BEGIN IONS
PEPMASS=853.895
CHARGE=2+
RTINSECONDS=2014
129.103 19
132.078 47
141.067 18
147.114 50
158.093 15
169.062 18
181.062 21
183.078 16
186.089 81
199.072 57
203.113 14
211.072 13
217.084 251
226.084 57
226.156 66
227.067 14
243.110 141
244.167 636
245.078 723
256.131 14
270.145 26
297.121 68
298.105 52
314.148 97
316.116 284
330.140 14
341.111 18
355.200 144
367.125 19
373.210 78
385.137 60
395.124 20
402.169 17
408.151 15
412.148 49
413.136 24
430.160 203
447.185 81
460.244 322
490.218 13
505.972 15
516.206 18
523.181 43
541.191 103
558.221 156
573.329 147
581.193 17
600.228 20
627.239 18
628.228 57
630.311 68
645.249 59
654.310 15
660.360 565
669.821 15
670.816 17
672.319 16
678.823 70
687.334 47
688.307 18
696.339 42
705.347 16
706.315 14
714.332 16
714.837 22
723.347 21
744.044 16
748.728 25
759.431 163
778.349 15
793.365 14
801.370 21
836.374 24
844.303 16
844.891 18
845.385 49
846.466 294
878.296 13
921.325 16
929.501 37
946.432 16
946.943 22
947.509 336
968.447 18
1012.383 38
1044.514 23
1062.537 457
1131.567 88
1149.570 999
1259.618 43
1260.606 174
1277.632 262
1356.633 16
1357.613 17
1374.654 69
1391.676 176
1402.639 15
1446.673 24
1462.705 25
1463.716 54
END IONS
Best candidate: DEANQSDTSVSLSEPK
P(correct): 0.99
Other contenders: none
Formula: C68H111N19O32 | Intensity explained: 85% | From protein: Centrosomal protein 43 (CEP43, O95684) | Residues: 197-212 | Organism: Homo sapiens
What each peak is:
  129.103 y1-H2O
  147.114 y1
  158.093 internal AN-CO
  186.089 internal AN
  217.084 a2
  226.156 y2-H2O
  227.067 b2-H2O
  243.110 internal NQ
  244.167 y2
  245.078 b2
  298.105 b3-H2O
  314.148 internal ANQ
  316.116 b3
  355.200 y3-H2O
  373.210 y3
  412.148 b4-H2O
  413.136 b4-NH3
  430.160 b4
  460.244 y4
  541.191 b5-NH3
  558.221 b5
  573.329 y5
  627.239 b6-H2O
  628.228 b6-NH3
  630.311 y12-H2O++
  645.249 b6
  660.360 y6
  687.334 y13-H2O++
  696.339 y13++
  723.347 y14-NH3++
  759.431 y7
  844.303 b8-NH3
  844.891 precursor-H2O++
  845.385 precursor-NH3++
  846.466 y8
  929.501 y9-H2O
  947.509 y9
  1062.537 y10
  1131.567 y11-H2O
  1149.570 y11
  1259.618 y12-H2O
  1260.606 y12-NH3
  1277.632 y12
  1374.654 y13-NH3
  1391.676 y13
  1462.705 y14

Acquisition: Taxon: Homo sapiens. Spectra were acquired by HCD fragmentation.